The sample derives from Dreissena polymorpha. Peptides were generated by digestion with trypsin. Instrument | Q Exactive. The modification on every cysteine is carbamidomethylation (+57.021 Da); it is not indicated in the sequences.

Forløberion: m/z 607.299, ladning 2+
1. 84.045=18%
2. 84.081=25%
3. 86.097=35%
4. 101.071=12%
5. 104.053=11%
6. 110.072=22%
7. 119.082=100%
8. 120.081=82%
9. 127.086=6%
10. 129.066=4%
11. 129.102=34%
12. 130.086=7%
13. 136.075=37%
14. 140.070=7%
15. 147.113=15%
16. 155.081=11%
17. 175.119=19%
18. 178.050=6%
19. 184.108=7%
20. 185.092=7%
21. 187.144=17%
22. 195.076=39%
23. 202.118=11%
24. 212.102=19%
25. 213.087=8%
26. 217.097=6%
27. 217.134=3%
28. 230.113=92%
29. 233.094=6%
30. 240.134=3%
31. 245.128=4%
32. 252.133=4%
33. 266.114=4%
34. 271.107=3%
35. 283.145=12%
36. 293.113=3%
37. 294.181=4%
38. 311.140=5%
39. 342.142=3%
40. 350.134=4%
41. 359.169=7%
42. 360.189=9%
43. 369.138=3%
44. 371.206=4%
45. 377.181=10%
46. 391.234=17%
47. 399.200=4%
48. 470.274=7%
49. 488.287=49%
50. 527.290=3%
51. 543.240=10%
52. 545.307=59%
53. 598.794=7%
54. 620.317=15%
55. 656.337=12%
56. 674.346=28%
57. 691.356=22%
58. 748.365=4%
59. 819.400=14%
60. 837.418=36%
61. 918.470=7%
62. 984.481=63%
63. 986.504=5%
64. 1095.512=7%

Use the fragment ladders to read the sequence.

Taking the precursor at m/z 607.299 with its charge of 2+, we get a neutral mass of 1212.583 Da.

With water plus a proton (19.018) as the starting point, the y ladder from the C-terminus reads:
y1 147.113: +128.095 = K
y2 294.181: +147.068 = F
y3 391.234: +97.053 = P
y4 488.287: +97.053 = P
y5 545.307: +57.020 = G
y6 674.346: +129.039 = E
y7 837.418: +163.072 = Y
y8 984.481: +147.063 = F
Mass difference, last y ion to MH+: 229.11 = a mass that would fit Q + T

Start at 1.007 (a proton) and follow the b series from the N-terminus:
b2 230.113: +229.106 = a mass that would fit Q + T
b3 377.181: +147.068 = F

Together the steps give [229.106 Da]FYEGPPFK, with each open stretch written as its mass.

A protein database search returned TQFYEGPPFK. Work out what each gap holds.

229.106 Da is TQ, whose residues add up to 229.106.
Calculated mass 1212.582 Da; observed 1212.583 Da.

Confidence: secure, 99%
Peak identities:
84.045: imm(E-H2O)
84.081: imm(K-NH3)
101.071: imm(Q)
120.081: imm(F)
127.086: int GP-CO
129.102: y1-H2O
130.086: y1-NH3
136.075: imm(Y)
147.113: y1
155.081: int GP
202.118: a2
212.102: b2-H2O
213.087: b2-NH3
217.134: int PF-CO
230.113: b2
245.128: int PF
252.133: int GPP
283.145: int FY-CO
293.113: int YE
294.181: y2
311.140: int FY
350.134: int YEG
359.169: b3-H2O
377.181: b3
391.234: y3
399.200: int GPPF
470.274: y4-H2O
488.287: y4
545.307: y5
656.337: y6-H2O
674.346: y6
819.400: y7-H2O
837.418: y7
984.481: y8
1095.512: y9-NH3